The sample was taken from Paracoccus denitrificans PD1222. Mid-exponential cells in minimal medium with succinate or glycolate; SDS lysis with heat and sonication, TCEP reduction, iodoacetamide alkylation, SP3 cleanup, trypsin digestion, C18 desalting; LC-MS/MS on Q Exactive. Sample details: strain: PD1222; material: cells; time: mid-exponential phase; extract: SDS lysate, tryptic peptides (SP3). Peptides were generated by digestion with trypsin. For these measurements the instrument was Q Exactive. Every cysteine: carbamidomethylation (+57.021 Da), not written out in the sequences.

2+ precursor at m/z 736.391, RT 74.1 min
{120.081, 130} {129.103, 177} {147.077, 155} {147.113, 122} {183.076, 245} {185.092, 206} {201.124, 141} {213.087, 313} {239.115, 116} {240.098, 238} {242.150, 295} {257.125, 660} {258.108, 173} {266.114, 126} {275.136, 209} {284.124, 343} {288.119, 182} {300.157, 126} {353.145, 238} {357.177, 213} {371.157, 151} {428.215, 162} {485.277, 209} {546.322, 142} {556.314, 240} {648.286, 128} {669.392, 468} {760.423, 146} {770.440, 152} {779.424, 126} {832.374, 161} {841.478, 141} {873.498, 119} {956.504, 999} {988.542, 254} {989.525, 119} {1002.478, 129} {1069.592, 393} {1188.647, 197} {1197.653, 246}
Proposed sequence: KGDLAALTADLQQAG, 0.99
Modifications: none
Chemical formula: C62H106N18O23
Explained intensity: 59%
Bond coverage: 9 of 14
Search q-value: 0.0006
From protein: Toluene tolerance family protein (Pden_2034, A1B3N2)
Position in protein: 187-201
Measured neutral mass: 1470.767 Da
Explained peaks:
147.077 y2
242.150 int LQ
257.125 y3-H2O
258.108 y3-NH3
275.136 y3
284.124 b3-NH3
288.119 int TAD
300.157 int DLA
357.177 int DLQ
428.215 int ADLQ
485.277 b5
556.314 b6
669.392 b7
770.440 b8
841.478 b9
956.504 b10
1069.592 b11
1197.653 b12